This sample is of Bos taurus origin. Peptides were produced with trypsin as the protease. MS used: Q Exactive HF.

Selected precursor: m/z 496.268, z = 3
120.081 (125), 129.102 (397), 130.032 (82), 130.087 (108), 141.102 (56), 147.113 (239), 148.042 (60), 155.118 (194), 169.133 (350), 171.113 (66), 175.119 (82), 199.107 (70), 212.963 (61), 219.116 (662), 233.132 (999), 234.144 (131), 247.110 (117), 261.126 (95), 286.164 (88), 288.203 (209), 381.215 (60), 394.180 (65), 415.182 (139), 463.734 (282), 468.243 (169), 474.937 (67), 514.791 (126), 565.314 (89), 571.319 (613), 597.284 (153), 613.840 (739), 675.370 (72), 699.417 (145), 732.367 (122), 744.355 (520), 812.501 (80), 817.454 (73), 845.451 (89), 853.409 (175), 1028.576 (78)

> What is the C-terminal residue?
R, that is, arginine.

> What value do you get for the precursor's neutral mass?
1485.782 Da = 3 × (m/z − 1.00728).

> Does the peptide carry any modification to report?
Yep: oxidation on M1.

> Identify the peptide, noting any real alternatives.
M[+15.9949]IPTSELKPGELR - confident

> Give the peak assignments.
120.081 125 unknown
129.102 397 unknown
130.032 82 unknown
130.087 108 unknown
141.102 56 unknown
147.113 239 unknown
148.042 60 unknown
155.118 194 unknown
169.133 350 unknown
171.113 66 int. PT-CO
175.119 82 y_1+
199.107 70 int. PT
212.963 61 unknown
219.116 662 unknown
233.132 999 a_2+
234.144 131 unknown
247.110 117 unknown
261.126 95 b_2+
286.164 88 y_5++
288.203 209 y_2+
381.215 60 unknown
394.180 65 unknown
415.182 139 int. PTSE
463.734 282 unknown
468.243 169 unknown
474.937 67 prec-CH4SO+++
514.791 126 y_9++
565.314 89 y_10++
571.319 613 y_5+
597.284 153 unknown
613.840 739 y_11++
675.370 72 unknown
699.417 145 y_6+
732.367 122 unknown
744.355 520 unknown
812.501 80 y_7+
817.454 73 unknown
845.451 89 unknown
853.409 175 unknown
1028.576 78 y_9+

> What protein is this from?
Cytochrome c oxidase subunit 2 (MT-CO2, P68530), residues 122 to 134 (shared; other genes: 2).

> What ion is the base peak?
m/z 233.132 is labelled a_2+, which refers to the first 2 residues (MI), charge 1+, minus CO.